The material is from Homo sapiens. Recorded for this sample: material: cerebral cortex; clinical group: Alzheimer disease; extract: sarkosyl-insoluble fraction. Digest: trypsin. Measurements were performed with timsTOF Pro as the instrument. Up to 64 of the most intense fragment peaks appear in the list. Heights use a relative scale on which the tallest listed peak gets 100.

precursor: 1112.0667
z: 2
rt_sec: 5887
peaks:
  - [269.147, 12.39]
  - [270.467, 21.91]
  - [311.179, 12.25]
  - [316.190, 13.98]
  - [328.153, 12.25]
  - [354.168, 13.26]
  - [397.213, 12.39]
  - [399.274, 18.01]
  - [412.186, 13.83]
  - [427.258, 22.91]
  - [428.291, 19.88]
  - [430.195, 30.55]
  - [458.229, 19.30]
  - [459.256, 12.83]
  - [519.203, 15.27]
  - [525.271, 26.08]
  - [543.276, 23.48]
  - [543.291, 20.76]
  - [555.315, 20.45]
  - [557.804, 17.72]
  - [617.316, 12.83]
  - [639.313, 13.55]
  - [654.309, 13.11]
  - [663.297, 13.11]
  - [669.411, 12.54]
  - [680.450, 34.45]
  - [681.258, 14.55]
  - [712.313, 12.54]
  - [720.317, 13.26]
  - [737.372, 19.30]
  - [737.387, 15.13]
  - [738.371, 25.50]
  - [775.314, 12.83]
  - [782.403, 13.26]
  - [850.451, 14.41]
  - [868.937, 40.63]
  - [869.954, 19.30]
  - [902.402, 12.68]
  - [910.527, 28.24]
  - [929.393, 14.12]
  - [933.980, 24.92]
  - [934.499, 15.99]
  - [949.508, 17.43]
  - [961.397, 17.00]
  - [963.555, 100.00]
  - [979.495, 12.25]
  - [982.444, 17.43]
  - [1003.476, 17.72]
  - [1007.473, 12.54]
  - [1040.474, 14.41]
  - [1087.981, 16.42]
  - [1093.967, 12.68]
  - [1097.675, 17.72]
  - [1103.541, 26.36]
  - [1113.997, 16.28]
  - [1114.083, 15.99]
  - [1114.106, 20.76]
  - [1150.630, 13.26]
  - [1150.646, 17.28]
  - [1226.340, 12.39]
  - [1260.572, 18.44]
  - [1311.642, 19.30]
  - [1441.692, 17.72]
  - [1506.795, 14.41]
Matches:
1) EAQTLC(+71.04)DELSVLIGEQYLK (0.90)
Modified residues: propionamide on C6
Precursor mass error: +2.2 ppm
Share of listed intensity explained: 25%
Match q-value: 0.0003
Protein: Microtubule-actin cross-linking factor 1, isoforms 1/2/3/4/5 (MACF1, Q9UPN3)
Order not shown by the fragments: E1-T4, D7-E8, L9-V11, G14-K19
Annotated peaks: 963.555 is y8, 430.195 is b4, 1103.541 is precursor-NH3²⁺, 525.271 is b5-H2O, 543.276 is b5, 1260.572 is b11, 961.397 is b8, 737.387 is y6, 850.451 is y7, 1506.795 is y13, 412.186 is b4-H2O